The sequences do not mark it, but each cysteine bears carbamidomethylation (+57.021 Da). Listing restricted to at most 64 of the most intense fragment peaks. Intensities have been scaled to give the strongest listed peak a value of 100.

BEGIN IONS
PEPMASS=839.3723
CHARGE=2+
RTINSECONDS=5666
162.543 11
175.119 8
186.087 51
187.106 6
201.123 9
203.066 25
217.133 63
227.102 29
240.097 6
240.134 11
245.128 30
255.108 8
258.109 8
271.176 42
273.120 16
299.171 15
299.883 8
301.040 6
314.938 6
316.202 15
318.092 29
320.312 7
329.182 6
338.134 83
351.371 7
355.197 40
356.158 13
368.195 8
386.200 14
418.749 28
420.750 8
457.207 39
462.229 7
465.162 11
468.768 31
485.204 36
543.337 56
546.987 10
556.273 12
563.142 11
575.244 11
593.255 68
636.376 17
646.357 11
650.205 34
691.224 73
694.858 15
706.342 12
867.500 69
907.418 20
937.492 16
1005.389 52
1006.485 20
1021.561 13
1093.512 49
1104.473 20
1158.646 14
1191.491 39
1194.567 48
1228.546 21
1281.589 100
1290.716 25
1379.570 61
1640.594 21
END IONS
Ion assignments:
301.040  y2 +S[Phospho]D
563.142  y4 +FD
691.224  y5 +K
1005.389  y8 +NSI
1104.473  y9 +V
1191.491  y10 +S
1379.570  y12 +ST
186.087  b3 +GGA
299.171  b4 +I
386.200  b5 +S
203.066  y2-H3PO4
318.092  y3-H3PO4
465.162  y4-H3PO4
593.255  y5-H3PO4
706.342  y6-H3PO4
907.418  y8-H3PO4
1006.485  y9-H3PO4
1093.512  y10-H3PO4
1194.567  y11-H3PO4
1281.589  y12-H3PO4
368.195  b5-H2O
556.273  b7-H2O
271.176  a4
187.106  int SV
201.123  int IS
329.182  int GAIS
First choice: GGAISTSVNSIKFDS[Phospho]D
Match confidence: confident, 99%
Modifications: phosphorylation on S15
Elemental formula: C67H109N18O30P
Calculated mass: 1676.7295 Da
Precursor mass error: +0.3 ppm
Backbone bonds with an ion: 9 of 15
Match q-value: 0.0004
Neutral mass: 1676.730 Da

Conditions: The sample was sourced from Carassius carassius. Recorded for this sample: material: brain; extract: phosphopeptides (TiO2 enrichment). Protein digestion was performed with trypsin. The measurements were made on Q Exactive.